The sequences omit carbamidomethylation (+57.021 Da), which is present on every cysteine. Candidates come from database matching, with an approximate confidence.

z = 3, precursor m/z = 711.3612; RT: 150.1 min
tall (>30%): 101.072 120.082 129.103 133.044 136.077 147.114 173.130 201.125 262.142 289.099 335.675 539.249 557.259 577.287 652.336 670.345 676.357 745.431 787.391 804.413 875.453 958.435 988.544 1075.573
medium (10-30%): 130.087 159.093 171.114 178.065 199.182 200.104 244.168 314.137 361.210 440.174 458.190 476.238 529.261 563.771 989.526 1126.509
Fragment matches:
y1 +K	147.114
y2 +D	262.142
y3 +V	361.210
y4 +D	476.238
y5 +T	577.287
y6 +V	676.357
y7 +Q	804.413
y8 +A	875.453
y9 +L	988.544
y10 +S	1075.573
b3 +PTD	314.137
b5 +GS	458.190
b6 +V	557.259
b7 +I	670.345
b9 +CQ	958.435
y1-H2O	129.103
y1-NH3	130.087
y7-NH3	787.391
b6-H2O	539.249
b7-H2O	652.336
a2	171.114
a6	529.261
int SL-CO	173.130
int AQ	200.104
int SL	201.125
int CQ	289.099
imm(Q)	101.072
imm(C(cam))	133.044
Putative peptide: PTDGSVICQVSLAQVTDVDK
ID confidence: 99%
Not ruled out: -
Chemical formula: C89H150N24O34S
Calculated mass: 2131.0467 Da
Mass error: +7.1 ppm
Cleavages seen: 15 of 19
Protein match: Cytosolic 10-formyltetrahydrofolate dehydrogenase (ALDH1L1, O75891)

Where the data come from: Sample organism: Homo sapiens. Sample conditions: method: Q Exactive, LC-MS/MS. Acquired with HCD fragmentation.